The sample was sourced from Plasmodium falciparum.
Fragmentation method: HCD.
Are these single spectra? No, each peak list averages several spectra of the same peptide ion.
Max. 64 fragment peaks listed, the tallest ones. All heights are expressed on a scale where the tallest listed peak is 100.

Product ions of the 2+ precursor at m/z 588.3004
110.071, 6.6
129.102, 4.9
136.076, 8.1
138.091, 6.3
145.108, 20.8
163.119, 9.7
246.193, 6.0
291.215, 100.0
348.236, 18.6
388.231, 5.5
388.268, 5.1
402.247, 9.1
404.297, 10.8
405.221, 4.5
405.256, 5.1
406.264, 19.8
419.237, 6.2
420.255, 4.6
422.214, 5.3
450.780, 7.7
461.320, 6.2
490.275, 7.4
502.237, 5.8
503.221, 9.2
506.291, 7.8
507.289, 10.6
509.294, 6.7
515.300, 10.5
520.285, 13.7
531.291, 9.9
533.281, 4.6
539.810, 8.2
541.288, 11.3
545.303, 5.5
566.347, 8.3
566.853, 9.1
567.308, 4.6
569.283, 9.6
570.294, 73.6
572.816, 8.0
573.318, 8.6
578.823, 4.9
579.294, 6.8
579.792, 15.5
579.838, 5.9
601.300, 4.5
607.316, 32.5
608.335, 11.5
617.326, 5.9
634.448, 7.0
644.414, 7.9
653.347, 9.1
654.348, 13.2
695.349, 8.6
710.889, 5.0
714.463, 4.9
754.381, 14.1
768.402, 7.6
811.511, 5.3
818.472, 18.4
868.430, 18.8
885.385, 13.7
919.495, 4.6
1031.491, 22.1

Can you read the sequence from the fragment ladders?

The precursor ion (m/z 588.3004, charge 2+) has a neutral mass of 1174.586 Da.

Series: y; read from: C-terminus; start: water plus a proton (19.018):
y1 291.215: +272.197 = K(+144.10)
y3 520.285: +229.070 = perhaps D + N (order unknown)
y4 607.316: +87.031 = S
y5 754.381: +147.065 = F
y6 868.430: +114.049 = N
Spacing between the final y ion and MH+: 307.16 = Y with the terminal +144.10

Starting from a proton (1.007), the b series reads from the N-terminus:
b2 422.214: +421.207 = perhaps N + Y, after taking off the terminal +144.10 (order unknown)
b3 569.283: +147.069 = F
b? 885.385: +316.102 = a stretch of undetermined residues
Whole peptide (MH+, less water) minus the last b ion: 272.20 = K(+144.10)

These singly charged ions give only part of the sequence: (itraq4)-YNFS[gap 229.070]K(itraq4).

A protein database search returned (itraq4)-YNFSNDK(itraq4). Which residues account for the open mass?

229.070 = ND (calculated 229.070)
Total: 1174.586 Da calculated, 1174.586 Da from the precursor.

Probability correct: 99%
Identified fragments: immonium Y (136.076), intact tag (145.108), y_1+ (291.215), y_2-H2O+ (388.231), b_2+ (422.214), y_3+ (520.285), a_3+ (541.288), b_3+ (569.283), precursor-H2O++ (579.294), precursor-NH3++ (579.792), y_4+ (607.316), y_5+ (754.381), y_6+ (868.430), b_6+ (885.385)